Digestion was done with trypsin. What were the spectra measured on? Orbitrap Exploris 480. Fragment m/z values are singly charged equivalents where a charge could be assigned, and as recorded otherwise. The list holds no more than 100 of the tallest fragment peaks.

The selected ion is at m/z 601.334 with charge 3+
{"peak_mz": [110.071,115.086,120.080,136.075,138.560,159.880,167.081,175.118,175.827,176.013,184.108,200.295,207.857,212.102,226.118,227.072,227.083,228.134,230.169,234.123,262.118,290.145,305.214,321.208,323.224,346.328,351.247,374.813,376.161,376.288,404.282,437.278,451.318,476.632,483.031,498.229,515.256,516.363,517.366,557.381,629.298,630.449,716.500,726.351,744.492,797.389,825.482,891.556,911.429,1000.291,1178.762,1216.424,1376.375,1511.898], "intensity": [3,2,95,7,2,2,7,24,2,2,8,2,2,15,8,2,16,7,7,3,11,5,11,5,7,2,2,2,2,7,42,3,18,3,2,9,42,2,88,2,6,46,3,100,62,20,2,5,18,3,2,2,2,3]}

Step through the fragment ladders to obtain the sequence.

The precursor at m/z 601.334 with charge 3+ has a neutral mass of 1800.980 Da.

Series: y; read from: C-terminus; start: water plus a proton (19.018):
y1 175.118: +156.100 = R
y2 290.145: +115.027 = D
y4 515.256: +225.111 = a gap (could be P + Q, in either order)
y5 629.298: +114.042 = N
y6 726.351: +97.053 = P
y7 797.389: +71.038 = A
y8 911.429: +114.040 = N
Last y -> MH+ (whole peptide): 890.56 = a gap, not read here

With a proton (1.007) as the starting point, the b ladder from the N-terminus reads:
b1 404.282: +403.275 = V with the terminal +304.21
b2 517.366: +113.084 = L/I
b3 630.449: +113.083 = L/I
b4 744.492: +114.043 = N
b5 891.556: +147.064 = F

So far the sequence reads [+304.2071]-VLLNFNAPN<gap 225.111>DR, with masses in place of the unread parts. Mass does not tell L from I, so L stands for either.

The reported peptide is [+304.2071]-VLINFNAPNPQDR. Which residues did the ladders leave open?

225.111 = PQ (calculated 225.111)
Its calculated mass is 1800.981 Da, and the precursor gives 1800.980.

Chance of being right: 0.99
Annotated peaks: 175.118 = y1, 290.145 = y2, 515.256 = y4, 629.298 = y5, 726.351 = y6, 797.389 = y7, 911.429 = y8, 404.282 = b1, 517.366 = b2, 630.449 = b3, 744.492 = b4, 891.556 = b5, 498.229 = y4-NH3, 376.288 = a1, 716.500 = a4, 184.108 = PN-CO internal, 212.102 = PN internal, 226.118 = PQ internal, 228.134 = IN internal, 234.123 = NF-CO internal, 262.118 = NF internal, 376.161 = NFN internal, 120.080 = immonium F, 305.214 = cleaved tag